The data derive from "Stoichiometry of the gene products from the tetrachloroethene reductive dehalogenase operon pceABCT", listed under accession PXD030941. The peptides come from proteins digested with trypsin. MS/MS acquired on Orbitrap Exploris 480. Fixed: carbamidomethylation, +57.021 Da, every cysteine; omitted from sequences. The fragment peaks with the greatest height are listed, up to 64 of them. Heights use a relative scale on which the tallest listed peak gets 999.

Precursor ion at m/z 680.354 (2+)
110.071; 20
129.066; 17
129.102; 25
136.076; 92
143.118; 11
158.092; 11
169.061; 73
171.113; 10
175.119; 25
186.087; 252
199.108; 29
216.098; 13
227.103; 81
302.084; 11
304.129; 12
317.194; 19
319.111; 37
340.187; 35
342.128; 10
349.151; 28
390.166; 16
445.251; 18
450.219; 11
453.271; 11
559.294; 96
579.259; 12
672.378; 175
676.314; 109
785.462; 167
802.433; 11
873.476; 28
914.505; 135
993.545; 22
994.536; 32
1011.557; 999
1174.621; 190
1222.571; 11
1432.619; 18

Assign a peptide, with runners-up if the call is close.
GQYPEILNQAAR [secure, 99%]

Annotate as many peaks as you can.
[(175.12, "y1"), (317.19, "y3"), (445.25, "y4"), (559.29, "y5"), (672.38, "y6"), (785.46, "y7"), (914.51, "y8"), (1011.56, "y9"), (1174.62, "y10"), (186.09, "b2"), (349.15, "b3"), (993.55, "y9-H2O"), (994.54, "y9-NH3"), (169.06, "b2-NH3"), (158.09, "a2"), (199.11, "int. PE-CO"), (227.10, "int. PE"), (340.19, "int. PEI"), (390.17, "int. YPE"), (453.27, "int. PEIL"), (136.08, "Imm-Y")]